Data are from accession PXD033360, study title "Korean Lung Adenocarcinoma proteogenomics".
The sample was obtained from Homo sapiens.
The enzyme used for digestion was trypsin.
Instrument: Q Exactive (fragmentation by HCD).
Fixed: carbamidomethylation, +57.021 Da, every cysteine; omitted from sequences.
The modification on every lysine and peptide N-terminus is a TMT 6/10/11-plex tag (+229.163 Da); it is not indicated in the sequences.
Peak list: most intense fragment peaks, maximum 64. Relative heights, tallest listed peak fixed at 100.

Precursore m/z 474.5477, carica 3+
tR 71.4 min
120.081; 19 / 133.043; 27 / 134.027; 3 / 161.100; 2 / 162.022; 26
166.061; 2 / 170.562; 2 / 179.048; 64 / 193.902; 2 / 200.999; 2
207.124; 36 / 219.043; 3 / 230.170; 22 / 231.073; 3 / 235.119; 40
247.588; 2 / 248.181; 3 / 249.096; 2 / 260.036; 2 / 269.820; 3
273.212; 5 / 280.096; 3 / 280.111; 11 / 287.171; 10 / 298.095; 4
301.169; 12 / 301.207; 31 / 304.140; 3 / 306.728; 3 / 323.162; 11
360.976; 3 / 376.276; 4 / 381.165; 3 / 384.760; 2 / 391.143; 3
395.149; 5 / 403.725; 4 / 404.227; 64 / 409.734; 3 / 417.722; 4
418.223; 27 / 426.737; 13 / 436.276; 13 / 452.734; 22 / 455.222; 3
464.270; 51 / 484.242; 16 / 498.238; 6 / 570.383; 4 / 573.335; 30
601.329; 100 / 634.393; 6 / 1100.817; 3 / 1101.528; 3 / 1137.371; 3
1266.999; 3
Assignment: AYHPHCFTC
Match confidence: confident
Modified residues: only the fixed ones
Calculated mass: 1420.6219 Da
Matched intensity: 66%
Bond coverage: 7 of 8
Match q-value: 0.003
Neutral mass: 1420.621 Da
Peptide ends: one end was not made by the enzyme
Peak identities: 120.081 -> imm F, 133.043 -> imm C(cam), 179.048 -> y1, 207.124 -> HP-CO internal, 230.170 -> tag ion, 235.119 -> HP internal, 273.212 -> a1, 280.096 -> y2, 298.095 -> HC internal, 301.169 -> b3^2, 301.207 -> b1, 395.149 -> PHC internal, 418.223 -> b5^2, 436.276 -> a2, 464.270 -> b2, 498.238 -> b6^2, 573.335 -> a3, 601.329 -> b3